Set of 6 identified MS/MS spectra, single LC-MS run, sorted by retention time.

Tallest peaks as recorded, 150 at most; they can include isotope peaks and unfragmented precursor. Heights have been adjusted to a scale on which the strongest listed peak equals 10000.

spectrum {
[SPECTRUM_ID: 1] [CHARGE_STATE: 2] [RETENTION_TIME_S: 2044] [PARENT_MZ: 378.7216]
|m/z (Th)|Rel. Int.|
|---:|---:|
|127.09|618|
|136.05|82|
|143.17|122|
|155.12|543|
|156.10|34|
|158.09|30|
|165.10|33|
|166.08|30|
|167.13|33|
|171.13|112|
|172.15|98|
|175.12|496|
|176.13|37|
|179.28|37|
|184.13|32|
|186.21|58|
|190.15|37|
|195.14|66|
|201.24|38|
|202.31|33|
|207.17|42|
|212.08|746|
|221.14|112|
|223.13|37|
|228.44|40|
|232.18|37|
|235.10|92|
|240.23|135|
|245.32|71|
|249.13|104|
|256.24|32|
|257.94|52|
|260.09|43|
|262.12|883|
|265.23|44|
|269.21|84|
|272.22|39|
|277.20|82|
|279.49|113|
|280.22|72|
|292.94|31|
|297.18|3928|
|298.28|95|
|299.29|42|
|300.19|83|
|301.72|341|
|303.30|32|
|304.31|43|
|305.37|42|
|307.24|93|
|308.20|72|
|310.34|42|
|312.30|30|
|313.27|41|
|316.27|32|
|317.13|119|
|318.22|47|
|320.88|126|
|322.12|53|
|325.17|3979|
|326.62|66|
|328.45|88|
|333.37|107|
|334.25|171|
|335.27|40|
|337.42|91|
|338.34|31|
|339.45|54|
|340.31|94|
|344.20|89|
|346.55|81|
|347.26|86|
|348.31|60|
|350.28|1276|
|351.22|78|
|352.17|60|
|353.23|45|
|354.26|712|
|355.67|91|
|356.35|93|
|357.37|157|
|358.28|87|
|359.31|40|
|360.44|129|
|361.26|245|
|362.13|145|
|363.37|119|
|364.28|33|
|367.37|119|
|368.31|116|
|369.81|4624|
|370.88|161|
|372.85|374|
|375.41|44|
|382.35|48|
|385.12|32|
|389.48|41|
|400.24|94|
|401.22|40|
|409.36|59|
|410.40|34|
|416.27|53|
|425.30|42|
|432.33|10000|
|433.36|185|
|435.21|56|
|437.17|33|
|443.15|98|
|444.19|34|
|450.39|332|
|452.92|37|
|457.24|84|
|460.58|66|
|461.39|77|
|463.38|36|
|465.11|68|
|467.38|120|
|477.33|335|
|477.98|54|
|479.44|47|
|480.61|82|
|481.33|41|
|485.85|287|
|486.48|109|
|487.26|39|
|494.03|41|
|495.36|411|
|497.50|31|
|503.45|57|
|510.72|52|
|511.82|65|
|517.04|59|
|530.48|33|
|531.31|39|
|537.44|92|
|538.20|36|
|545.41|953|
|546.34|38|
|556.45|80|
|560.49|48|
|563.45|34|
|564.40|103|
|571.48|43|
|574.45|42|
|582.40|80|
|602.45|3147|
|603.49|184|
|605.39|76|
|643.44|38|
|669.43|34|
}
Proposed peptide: GPGLGLSR
Estimated probability: 0.99
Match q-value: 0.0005
Peak labels: [(127.09, "a2"), (155.12, "b2"), (175.12, "y1"), (212.08, "b3"), (262.12, "y2"), (301.72, "y6²⁺"), (325.17, "b4"), (350.28, "y7²⁺"), (354.26, "a5"), (369.81, "p-H2O²⁺"), (432.33, "y4"), (433.36, "y4 isotope"), (477.33, "b6-H2O"), (495.36, "b6"), (545.41, "y5"), (546.34, "y5 isotope"), (602.45, "y6"), (603.49, "y6 isotope")]

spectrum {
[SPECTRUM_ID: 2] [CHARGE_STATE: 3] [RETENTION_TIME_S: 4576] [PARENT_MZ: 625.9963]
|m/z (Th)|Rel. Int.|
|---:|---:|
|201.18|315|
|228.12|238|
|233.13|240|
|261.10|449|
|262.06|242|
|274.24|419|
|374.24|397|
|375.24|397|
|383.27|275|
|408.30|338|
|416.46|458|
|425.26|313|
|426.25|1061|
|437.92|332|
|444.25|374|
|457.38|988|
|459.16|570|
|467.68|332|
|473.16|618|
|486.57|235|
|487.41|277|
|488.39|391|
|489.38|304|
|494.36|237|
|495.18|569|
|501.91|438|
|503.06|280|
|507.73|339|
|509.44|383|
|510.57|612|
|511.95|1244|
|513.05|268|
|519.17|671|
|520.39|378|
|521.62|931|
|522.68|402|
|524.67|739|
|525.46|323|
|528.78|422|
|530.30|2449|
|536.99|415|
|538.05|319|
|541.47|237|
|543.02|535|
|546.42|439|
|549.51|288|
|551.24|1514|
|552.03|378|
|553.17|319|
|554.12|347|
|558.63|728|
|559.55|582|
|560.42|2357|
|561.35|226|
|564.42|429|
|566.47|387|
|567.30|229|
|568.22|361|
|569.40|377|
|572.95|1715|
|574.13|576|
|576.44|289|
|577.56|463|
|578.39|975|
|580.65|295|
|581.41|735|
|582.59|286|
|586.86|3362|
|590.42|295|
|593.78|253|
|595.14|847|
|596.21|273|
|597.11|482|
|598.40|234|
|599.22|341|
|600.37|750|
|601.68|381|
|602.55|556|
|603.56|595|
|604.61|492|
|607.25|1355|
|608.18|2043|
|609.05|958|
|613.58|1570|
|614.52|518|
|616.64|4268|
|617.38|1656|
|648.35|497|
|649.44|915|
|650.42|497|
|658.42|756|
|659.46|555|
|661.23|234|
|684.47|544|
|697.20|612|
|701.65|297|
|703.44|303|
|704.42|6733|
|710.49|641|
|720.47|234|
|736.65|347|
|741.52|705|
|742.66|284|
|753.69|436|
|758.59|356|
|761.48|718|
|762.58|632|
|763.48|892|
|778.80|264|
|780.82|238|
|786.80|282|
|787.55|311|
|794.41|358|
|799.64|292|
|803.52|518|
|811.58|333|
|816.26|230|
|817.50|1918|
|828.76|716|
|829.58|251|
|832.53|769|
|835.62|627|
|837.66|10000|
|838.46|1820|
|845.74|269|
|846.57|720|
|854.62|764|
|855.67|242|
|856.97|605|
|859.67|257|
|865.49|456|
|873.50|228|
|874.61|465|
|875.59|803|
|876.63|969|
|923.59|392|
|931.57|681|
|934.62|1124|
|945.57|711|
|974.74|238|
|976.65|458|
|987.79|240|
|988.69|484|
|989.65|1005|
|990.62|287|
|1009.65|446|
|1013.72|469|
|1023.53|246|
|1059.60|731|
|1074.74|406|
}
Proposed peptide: APNVHALELNISC[+57.0215]PNVK
Estimated probability: 0.99
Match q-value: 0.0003
Peak labels: [(457.38, "y4"), (521.62, "b10-H2O²⁺"), (530.30, "b10²⁺"), (586.86, "b11²⁺"), (590.42, "b6"), (617.38, "y5"), (703.44, "b7"), (704.42, "y6"), (817.50, "y7"), (832.53, "b8"), (931.57, "y8"), (945.57, "b9"), (1059.60, "b10")]

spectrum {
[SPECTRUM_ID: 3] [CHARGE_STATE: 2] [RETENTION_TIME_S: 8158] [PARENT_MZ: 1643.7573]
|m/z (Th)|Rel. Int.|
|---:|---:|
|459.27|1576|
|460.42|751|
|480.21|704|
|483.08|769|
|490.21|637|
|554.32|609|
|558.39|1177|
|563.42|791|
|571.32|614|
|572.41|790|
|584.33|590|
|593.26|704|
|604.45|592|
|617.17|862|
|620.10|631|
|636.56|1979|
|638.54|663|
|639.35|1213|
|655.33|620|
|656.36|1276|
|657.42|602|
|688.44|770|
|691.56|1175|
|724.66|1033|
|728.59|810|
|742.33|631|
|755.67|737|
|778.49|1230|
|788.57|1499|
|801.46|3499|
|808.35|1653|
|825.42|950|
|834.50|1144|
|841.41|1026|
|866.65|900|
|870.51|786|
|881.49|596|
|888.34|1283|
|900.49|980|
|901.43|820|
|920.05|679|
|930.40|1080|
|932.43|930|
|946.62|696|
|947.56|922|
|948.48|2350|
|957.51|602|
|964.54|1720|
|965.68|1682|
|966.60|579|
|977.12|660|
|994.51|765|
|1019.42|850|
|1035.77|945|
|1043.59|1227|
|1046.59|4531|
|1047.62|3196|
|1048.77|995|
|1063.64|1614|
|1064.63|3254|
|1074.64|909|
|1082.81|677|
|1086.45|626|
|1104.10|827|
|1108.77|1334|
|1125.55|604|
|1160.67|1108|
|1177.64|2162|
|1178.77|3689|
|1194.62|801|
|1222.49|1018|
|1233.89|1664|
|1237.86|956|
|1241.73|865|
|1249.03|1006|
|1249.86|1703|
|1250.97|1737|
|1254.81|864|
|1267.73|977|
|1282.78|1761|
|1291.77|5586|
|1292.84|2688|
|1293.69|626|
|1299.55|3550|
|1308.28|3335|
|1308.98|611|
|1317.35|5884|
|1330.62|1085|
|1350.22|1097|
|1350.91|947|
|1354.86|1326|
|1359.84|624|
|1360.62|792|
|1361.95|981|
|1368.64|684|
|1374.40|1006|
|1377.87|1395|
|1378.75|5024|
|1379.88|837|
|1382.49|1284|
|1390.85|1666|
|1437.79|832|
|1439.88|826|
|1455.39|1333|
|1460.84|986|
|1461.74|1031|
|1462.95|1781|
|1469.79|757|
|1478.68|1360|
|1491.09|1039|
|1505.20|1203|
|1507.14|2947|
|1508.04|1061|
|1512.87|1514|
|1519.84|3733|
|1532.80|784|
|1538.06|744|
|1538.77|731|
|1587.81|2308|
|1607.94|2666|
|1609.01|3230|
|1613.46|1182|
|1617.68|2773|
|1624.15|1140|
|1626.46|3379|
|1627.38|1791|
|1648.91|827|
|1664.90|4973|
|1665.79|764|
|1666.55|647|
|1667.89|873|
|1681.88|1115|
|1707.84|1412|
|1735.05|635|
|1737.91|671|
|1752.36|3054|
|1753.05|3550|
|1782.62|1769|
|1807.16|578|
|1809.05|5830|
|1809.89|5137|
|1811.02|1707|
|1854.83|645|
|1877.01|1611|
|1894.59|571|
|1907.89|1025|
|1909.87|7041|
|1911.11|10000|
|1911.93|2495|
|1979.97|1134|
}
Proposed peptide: YDDNFPLVVWQTGSGTQSNMNMNEVVANR
Estimated probability: 0.90
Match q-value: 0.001
Peak labels: [(459.27, "y4"), (480.21, "a4"), (490.21, "b4-H2O"), (558.39, "y5"), (638.54, "b5-NH3"), (655.33, "b5"), (801.46, "y7"), (932.43, "y8"), (946.62, "b8-H2O"), (947.56, "b8-NH3"), (964.54, "b8"), (1035.77, "a9"), (1046.59, "y9"), (1047.62, "y9 isotope"), (1063.64, "b9"), (1160.67, "y10-NH3"), (1177.64, "y10"), (1249.86, "b10"), (1291.77, "y11"), (1292.84, "y11 isotope"), (1359.84, "b11-H2O"), (1377.87, "b11"), (1378.75, "y12"), (1379.88, "y12 isotope"), (1460.84, "b12-H2O"), (1461.74, "b12-NH3"), (1478.68, "b12"), (1607.94, "y14"), (1609.01, "y14 isotope"), (1664.90, "y15"), (1665.79, "y15 isotope"), (1809.05, "y17"), (1809.89, "y17 isotope"), (1909.87, "y18")]

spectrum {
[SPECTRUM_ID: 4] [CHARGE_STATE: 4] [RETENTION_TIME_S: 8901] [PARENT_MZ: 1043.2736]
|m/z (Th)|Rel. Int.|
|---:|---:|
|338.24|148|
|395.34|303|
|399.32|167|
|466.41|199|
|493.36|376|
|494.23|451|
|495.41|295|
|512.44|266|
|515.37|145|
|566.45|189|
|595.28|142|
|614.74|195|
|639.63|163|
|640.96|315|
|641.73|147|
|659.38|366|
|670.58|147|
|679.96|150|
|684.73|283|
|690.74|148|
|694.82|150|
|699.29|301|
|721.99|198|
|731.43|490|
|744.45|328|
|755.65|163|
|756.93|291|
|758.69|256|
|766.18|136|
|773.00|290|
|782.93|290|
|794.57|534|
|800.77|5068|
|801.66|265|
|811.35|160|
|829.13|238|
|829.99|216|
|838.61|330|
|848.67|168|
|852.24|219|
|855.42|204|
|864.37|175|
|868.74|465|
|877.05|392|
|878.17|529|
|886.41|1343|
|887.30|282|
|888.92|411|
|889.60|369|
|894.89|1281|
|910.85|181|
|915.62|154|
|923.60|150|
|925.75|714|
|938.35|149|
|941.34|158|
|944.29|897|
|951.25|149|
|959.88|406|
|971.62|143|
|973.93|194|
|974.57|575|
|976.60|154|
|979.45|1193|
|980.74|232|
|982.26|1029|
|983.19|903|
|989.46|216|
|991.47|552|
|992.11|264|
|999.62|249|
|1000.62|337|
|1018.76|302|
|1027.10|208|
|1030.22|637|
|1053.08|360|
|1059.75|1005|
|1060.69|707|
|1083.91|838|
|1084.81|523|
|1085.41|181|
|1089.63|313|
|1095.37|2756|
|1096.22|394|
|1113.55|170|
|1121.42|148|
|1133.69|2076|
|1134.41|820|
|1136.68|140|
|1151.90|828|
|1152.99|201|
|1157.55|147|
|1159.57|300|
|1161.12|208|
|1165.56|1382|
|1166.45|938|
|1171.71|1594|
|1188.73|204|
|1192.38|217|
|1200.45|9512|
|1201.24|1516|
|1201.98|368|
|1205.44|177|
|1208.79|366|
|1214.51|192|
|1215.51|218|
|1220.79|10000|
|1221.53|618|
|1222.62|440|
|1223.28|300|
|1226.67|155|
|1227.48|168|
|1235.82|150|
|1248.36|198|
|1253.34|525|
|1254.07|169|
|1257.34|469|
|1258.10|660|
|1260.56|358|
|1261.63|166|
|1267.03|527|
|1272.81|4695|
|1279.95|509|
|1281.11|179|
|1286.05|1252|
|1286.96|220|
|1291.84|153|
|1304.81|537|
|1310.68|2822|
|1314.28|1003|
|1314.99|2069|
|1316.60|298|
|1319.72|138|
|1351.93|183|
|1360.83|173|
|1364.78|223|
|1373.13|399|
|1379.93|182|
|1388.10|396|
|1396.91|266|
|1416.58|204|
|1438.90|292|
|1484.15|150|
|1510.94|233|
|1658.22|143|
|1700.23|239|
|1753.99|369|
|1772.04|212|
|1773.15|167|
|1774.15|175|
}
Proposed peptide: EILGVFNPGSHGSTFGGNPLAC[+57.0215]AVSIASLEVLEDEKLADR
Estimated probability: 0.99
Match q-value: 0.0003
Peak labels: [(512.44, "b5"), (659.38, "b6"), (731.43, "y6"), (800.77, "y22³⁺ or b16²⁺"), (886.41, "b18²⁺"), (894.89, "y16²⁺"), (944.29, "y17²⁺"), (979.45, "y18²⁺"), (991.47, "b20²⁺"), (1027.10, "b21²⁺"), (1059.75, "y19²⁺"), (1095.37, "y20²⁺"), (1134.41, "b11-NH3 or b23-NH3²⁺"), (1151.90, "y21²⁺"), (1171.71, "y34³⁺"), (1200.45, "y22²⁺"), (1208.79, "b12"), (1257.34, "y23²⁺"), (1286.05, "y24²⁺"), (1314.28, "y25²⁺"), (1316.60, "y11")]

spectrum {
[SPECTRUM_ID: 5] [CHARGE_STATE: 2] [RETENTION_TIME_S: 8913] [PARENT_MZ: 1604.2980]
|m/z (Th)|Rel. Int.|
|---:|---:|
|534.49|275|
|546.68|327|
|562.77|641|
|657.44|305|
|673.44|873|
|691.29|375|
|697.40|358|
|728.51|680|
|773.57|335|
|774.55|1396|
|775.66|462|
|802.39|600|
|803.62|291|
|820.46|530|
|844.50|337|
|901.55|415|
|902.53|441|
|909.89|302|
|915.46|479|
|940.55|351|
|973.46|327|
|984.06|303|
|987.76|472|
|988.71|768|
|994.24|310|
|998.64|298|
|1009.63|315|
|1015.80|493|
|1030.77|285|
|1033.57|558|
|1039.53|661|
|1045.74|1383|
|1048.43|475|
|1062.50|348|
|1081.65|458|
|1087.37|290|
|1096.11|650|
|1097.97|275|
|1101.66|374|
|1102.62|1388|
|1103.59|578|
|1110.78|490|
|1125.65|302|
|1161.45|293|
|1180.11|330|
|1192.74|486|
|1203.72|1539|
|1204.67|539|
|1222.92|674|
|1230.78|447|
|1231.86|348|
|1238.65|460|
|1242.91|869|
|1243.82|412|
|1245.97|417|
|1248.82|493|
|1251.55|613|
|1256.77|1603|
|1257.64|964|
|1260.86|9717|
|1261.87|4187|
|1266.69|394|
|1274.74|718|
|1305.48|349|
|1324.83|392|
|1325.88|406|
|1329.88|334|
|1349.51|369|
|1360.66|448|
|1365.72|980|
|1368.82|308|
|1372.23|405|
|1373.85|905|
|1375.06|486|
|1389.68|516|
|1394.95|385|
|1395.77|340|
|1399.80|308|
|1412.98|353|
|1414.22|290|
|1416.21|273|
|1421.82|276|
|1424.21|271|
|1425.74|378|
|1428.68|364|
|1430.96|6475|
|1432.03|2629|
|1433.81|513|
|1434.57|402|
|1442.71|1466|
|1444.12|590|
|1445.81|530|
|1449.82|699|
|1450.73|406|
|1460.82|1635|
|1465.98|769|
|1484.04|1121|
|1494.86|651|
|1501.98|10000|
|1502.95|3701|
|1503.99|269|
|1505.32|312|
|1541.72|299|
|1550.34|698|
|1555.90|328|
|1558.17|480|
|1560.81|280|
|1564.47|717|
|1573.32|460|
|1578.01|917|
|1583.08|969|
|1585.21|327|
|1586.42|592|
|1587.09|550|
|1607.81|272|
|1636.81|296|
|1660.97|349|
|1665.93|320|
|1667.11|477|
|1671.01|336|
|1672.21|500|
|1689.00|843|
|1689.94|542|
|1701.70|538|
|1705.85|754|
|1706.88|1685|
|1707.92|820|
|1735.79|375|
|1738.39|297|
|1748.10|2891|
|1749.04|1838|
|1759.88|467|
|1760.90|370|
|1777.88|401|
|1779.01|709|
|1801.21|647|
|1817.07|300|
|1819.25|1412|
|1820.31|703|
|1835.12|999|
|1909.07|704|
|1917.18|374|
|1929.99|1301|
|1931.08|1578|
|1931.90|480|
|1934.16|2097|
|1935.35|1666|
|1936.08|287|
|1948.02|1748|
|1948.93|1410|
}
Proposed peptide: EIVEQFGDDQLDAFVAGIGTGGTITGAGEVLK
Estimated probability: 0.90
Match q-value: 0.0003
Peak labels: [(673.44, "y7"), (728.51, "b6-H2O"), (774.55, "y8"), (901.55, "b8-NH3"), (988.71, "y10"), (1033.57, "b9"), (1045.74, "y11"), (1102.62, "y12"), (1103.59, "y12 isotope"), (1203.72, "y13"), (1204.67, "y13 isotope"), (1256.77, "b11-H2O"), (1260.86, "y14"), (1261.87, "y14 isotope"), (1274.74, "b11"), (1373.85, "y15"), (1389.68, "b12"), (1412.98, "y16-H2O"), (1430.96, "y16"), (1432.03, "y16 isotope"), (1442.71, "b13-H2O"), (1460.82, "b13"), (1501.98, "y17"), (1502.95, "y17 isotope"), (1583.08, "y18-H2O"), (1607.81, "b14"), (1689.00, "b15-H2O"), (1706.88, "b15"), (1707.92, "b15 isotope"), (1748.10, "y19"), (1749.04, "y19 isotope"), (1759.88, "b16-H2O"), (1777.88, "b16"), (1801.21, "y20-H2O"), (1817.07, "b17-H2O"), (1819.25, "y20"), (1820.31, "y20 isotope"), (1835.12, "b17"), (1917.18, "y21-NH3"), (1929.99, "b18-H2O"), (1934.16, "y21"), (1935.35, "y21 isotope"), (1948.02, "b18"), (1948.93, "b18 isotope")]

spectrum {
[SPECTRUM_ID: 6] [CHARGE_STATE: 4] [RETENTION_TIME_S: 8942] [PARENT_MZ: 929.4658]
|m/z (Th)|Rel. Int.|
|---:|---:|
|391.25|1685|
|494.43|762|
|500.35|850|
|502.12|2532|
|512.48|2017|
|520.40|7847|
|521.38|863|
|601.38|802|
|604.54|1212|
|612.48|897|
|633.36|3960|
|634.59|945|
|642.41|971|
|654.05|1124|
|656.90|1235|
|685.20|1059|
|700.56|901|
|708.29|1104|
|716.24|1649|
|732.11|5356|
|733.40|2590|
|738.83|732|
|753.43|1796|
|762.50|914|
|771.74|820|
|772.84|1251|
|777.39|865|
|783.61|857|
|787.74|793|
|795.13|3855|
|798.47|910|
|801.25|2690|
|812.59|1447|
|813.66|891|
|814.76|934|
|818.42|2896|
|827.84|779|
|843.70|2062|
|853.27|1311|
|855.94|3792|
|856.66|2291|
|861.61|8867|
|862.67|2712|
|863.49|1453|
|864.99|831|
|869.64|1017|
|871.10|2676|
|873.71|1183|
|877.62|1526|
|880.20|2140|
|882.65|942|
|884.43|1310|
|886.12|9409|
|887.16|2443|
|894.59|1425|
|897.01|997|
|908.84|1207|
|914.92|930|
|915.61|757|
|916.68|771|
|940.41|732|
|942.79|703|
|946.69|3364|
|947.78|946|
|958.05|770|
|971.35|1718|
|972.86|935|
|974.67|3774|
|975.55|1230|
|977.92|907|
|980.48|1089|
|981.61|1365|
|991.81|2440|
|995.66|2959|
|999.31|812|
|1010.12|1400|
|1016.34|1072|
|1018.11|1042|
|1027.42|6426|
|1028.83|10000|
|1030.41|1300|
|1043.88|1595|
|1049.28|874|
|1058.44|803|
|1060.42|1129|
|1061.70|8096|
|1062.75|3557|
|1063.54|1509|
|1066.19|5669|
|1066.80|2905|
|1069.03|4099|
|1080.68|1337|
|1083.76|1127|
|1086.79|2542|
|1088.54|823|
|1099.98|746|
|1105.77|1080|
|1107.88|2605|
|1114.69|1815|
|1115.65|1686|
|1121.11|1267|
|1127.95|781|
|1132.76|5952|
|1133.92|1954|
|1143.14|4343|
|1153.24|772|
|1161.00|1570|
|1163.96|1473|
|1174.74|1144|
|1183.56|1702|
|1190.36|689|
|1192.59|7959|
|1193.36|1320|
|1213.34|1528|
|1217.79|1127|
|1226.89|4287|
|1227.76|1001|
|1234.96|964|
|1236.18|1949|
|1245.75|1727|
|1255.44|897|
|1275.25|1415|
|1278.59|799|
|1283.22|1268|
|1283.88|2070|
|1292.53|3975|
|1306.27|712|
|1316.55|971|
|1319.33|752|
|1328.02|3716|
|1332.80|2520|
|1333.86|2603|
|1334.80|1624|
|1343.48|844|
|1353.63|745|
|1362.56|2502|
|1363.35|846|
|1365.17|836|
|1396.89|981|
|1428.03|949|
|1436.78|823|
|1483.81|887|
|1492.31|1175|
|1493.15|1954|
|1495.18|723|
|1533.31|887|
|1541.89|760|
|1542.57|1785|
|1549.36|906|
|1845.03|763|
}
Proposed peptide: EILGVFNPGSHGSTFGGNPLAC[+57.0215]AVSIASLEVLEDEK
Estimated probability: 0.99
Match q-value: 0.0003
Peak labels: [(391.25, "y3"), (494.43, "b5-H2O"), (512.48, "b5"), (520.40, "y4"), (521.38, "y4 isotope"), (633.36, "y5"), (801.25, "b16²⁺"), (861.61, "y7"), (862.67, "y7 isotope"), (972.86, "y18²⁺"), (974.67, "y8"), (975.55, "y8 isotope"), (991.81, "b20²⁺"), (1027.42, "b21²⁺"), (1058.44, "y20²⁺"), (1061.70, "y9"), (1062.75, "y9 isotope"), (1086.79, "y21²⁺"), (1132.76, "y10"), (1133.92, "y10 isotope"), (1226.89, "b25-H2O²⁺"), (1245.75, "y11"), (1292.53, "b26²⁺"), (1328.02, "b27²⁺"), (1332.80, "y12"), (1333.86, "y12 isotope"), (1396.89, "b14"), (1428.03, "b29²⁺"), (1492.31, "b30²⁺"), (1541.89, "b31²⁺")]

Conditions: The specimen is from Bacillus subtilis subsp. subtilis str. 168. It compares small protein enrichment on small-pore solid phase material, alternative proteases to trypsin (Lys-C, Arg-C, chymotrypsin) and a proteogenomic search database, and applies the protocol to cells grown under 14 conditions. Recorded for this sample: strain: 168 trp+; material: cells; extract: trypsin digest; method: LTQ Orbitrap Elite, CID. Protein digestion was performed with trypsin. Fragment ions were generated by CID. Fragment tolerance: 0.5 m/z.